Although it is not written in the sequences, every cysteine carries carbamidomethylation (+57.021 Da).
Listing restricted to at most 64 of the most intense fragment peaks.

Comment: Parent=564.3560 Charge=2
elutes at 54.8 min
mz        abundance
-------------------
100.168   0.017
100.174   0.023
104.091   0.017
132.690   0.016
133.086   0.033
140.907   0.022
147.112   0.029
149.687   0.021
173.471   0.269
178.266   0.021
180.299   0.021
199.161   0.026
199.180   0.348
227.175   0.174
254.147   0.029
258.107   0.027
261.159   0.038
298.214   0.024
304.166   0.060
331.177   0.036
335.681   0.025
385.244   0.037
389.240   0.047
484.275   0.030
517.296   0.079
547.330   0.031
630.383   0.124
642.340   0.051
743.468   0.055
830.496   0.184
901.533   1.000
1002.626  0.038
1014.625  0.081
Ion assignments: y1 = 147.112; a2 = 199.180; b2 = 227.175; int(QE) = 258.107; b3 = 298.214; b4 = 385.244; y3 = 389.240; int(LLQE) = 484.275; y4 = 517.296; y5 = 630.383; y6 = 743.468; y7 = 830.496; y8 = 901.533; y9 = 1014.625
First choice: LIASLLQELK 0.99
Theoretical neutral mass: 1126.6962 Da; Mass error: +1.1 ppm; Intensity explained: 74%; Backbone bonds with an ion: 8 of 9; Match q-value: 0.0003; Protein: assimilatory sulfite reductase (NADPH) (sir1, B6K8E8); Protein's organism: Schizosaccharomyces japonicus

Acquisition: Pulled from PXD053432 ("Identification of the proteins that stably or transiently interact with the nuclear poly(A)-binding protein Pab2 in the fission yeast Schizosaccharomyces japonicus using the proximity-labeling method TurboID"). The sample comes from Schizosaccharomyces japonicus. Digestion enzyme: trypsin. The fragmentation method was HCD, and the measurements were made on Orbitrap Fusion.